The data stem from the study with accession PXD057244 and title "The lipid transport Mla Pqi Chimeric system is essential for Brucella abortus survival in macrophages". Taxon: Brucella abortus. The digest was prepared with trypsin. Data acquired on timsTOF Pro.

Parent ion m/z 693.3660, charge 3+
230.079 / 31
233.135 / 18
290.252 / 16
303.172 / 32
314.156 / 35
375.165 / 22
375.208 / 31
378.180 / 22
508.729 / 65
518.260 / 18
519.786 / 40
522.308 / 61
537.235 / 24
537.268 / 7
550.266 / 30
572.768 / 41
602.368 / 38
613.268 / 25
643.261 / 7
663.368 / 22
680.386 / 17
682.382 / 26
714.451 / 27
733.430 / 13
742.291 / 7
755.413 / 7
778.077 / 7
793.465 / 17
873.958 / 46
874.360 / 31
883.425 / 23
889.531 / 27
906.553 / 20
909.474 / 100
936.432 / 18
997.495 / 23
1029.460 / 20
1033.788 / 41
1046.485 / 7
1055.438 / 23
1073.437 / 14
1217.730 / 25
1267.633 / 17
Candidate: M(+15.99)LAADTADGGPGVIIGTPLHR
Match confidence: 90%
PTMs: oxidation on M1 | Mass error: +6.5 ppm | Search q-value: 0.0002 | Measured neutral mass: 2077.076 Da | Residues whose order the peaks leave open: M1-L2, A4-G12, G16-T17, P18-R21
Assigned peaks: 522.308 is y4+, 680.386 is y6+, 793.465 is y7+, 906.553 is y8+, 873.958 is y18++, 909.474 is y19++, 1073.437 is b12+, 663.368 is y6-NH3+, 889.531 is y8-NH3+, 314.156 is b3-H2O+, 1055.438 is b12-H2O+, 233.135 is a2+